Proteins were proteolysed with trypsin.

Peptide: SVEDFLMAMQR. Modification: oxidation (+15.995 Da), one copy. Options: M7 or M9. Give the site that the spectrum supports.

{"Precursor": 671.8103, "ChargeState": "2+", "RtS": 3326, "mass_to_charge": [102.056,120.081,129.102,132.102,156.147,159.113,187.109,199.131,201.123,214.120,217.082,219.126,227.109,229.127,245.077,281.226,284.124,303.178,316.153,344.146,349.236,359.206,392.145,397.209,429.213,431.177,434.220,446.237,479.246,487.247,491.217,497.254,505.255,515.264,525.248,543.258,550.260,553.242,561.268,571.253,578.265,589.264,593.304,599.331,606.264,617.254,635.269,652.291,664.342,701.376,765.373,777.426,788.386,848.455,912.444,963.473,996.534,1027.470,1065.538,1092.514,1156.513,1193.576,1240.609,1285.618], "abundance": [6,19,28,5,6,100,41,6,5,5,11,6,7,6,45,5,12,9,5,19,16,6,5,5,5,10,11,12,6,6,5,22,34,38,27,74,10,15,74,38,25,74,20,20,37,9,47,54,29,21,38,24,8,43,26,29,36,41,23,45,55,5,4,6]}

The evidence from y3 at 434.220 and y4 at 505.255 fits M7 and not M9. The site turns out to be M7: SVEDFLM(ox)AMQR.

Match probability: 98%
Interpreted peaks:
- imm E, 102.056
- imm F, 120.081
- a2, 159.113
- b2, 187.109
- y2, 303.178
- b3, 316.153
- VED internal, 344.146
- EDF internal, 392.145
- b4, 431.177
- y3, 434.220
- y4-H2O, 487.247
- VEDF internal, 491.217
- y4, 505.255
- y5-NH3, 635.269
- y5, 652.291
- y6-CH4SO, 701.376
- y6, 765.373
- y7, 912.444
- y8-CH4SO, 963.473
- y8, 1027.470
- y9-CH4SO, 1092.514
- y9, 1156.513